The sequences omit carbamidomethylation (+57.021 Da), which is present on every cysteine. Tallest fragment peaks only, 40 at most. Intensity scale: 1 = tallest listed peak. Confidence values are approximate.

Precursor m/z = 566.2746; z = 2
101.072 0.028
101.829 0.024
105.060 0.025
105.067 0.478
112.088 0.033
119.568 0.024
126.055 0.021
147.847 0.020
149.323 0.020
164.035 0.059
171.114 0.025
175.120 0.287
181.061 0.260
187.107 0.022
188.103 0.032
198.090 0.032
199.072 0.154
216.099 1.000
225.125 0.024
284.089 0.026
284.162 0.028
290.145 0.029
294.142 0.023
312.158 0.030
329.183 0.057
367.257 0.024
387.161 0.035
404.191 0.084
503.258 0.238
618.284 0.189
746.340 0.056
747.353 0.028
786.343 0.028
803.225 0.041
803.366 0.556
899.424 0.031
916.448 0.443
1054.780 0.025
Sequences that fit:
1. SQLGQDVNDR	99%
Molecular formula: C44H74N16O19 | Theoretical neutral mass: 1130.5316 Da | Precursor mass error: +2.7 ppm | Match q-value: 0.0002 | Neutral mass: 1130.535 Da
Matched peaks:
  101.072 Imm-Q
  112.088 Imm-R-NH3
  171.114 LG internal
  175.120 y1
  188.103 a2
  198.090 b2-H2O
  199.072 b2-NH3
  216.099 b2
  290.145 y2
  312.158 b3-NH3
  329.183 b3
  387.161 y3-NH3
  404.191 y3
  503.258 y4
  618.284 y5
  746.340 y6
  786.343 y7-NH3
  803.366 y7
  899.424 y8-NH3
  916.448 y8

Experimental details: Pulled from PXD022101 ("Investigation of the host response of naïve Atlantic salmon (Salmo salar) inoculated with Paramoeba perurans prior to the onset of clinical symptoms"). Sampled organism(s): Salmo salar. Recorded for this sample: material: blood serum. The digestion used trypsin. MS/MS on Q Exactive, fragmentation by HCD.